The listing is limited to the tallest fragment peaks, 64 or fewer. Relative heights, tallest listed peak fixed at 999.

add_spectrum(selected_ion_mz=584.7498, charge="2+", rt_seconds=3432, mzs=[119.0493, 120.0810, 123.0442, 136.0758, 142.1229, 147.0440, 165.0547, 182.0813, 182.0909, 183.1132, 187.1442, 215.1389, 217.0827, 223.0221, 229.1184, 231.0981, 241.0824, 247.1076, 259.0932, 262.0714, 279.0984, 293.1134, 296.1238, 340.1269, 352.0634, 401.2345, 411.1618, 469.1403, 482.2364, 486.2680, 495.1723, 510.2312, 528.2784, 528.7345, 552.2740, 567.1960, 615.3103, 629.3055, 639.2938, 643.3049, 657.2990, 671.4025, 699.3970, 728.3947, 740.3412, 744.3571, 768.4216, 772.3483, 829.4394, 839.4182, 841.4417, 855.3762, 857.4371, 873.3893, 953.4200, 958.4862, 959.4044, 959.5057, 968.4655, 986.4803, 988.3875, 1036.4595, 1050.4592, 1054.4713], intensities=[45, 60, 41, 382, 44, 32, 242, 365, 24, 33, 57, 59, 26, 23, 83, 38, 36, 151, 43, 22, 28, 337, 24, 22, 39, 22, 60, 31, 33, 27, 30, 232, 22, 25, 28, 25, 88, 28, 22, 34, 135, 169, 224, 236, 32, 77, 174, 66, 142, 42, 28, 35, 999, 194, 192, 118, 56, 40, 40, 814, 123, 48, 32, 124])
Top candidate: HSDAVFTDNY
ID confidence: firm, 99%
PTMs: none
Chemical formula: C51H69N13O19
Bonds covered: 6 of 9
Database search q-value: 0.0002
Residues whose order the peaks leave open: H1-D3, T7-D8
Assignments:
120.0810	Imm-F
136.0758	Imm-Y
182.0813	y1
279.0984	y2-NH3
296.1238	y2
340.1269	b3
411.1618	b4
482.2364	a5
495.1723	y4-NH3
510.2312	b5
629.3055	a6
639.2938	b6-H2O
657.2990	b6
740.3412	b7-H2O
Probable second peptide in the scan: LTDRELEEY (2+), giving b2 215.1389, b4 486.2680, b5 615.3103, b6 728.3947, b7 857.4371, y7 953.4200, b8 986.4803, y8 1054.4713

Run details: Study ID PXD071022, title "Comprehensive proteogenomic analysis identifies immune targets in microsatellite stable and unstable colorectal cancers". Sample: Homo sapiens. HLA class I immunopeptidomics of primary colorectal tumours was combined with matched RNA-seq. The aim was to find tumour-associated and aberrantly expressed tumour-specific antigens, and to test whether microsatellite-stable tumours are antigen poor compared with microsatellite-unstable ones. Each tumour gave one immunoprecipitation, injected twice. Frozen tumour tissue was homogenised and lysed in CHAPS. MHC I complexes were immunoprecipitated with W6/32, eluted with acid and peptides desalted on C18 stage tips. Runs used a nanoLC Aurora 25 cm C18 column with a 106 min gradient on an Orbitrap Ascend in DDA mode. Experimental condition: material: primary tumor tissue (large intestine); clinical group: mucinous adenocarcinoma; extract: HLA class I peptides (W6/32 immunoprecipitation). Take into account that no protease digestion was applied to these peptides. Instrument: Orbitrap Ascend.